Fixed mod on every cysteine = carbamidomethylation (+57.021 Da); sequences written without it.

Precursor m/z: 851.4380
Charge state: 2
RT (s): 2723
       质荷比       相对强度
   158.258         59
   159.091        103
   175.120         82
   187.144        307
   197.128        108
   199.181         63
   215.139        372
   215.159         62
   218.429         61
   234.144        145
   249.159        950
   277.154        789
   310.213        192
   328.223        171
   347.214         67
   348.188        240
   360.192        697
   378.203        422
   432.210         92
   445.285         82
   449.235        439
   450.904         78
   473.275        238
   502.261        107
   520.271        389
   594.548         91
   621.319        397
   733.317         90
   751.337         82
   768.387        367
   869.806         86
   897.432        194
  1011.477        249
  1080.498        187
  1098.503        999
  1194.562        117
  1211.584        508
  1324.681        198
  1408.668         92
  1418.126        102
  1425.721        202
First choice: YLTLLSNEFTATNSK
Estimated confidence: firm
Alternative assignments: none
Modifications: none
Elemental formula: C76H120N18O26
Explained intensity: 88%
Bond coverage: 12 of 14
Protein's organism: Saccharomyces cerevisiae
Interpreted peaks:
m/z 187.144: int LT-CO
m/z 197.128: int LT-H2O
m/z 215.139: int LT
m/z 234.144: y(2)
m/z 249.159: a(2)
m/z 277.154: b(2)
m/z 310.213: int LTL-H2O
m/z 328.223: int LTL
m/z 348.188: y(3)
m/z 360.192: b(3)-H2O
m/z 378.203: b(3)
m/z 432.210: y(4)-NH3
m/z 449.235: y(4)
m/z 473.275: b(4)-H2O
m/z 502.261: y(5)-H2O
m/z 520.271: y(5)
m/z 621.319: y(6)
m/z 768.387: y(7)
m/z 897.432: y(8)
m/z 1011.477: y(9)
m/z 1080.498: y(10)-H2O
m/z 1098.503: y(10)
m/z 1194.562: y(11)-NH3
m/z 1211.584: y(11)
m/z 1324.681: y(12)
m/z 1425.721: y(13)

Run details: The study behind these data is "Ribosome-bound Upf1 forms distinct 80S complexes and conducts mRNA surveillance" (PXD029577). Species: Saccharomyces cerevisiae. Sample details: method: Orbitrap Fusion Lumos, C-terminal FLAG tag dataset. Digestion enzyme: trypsin.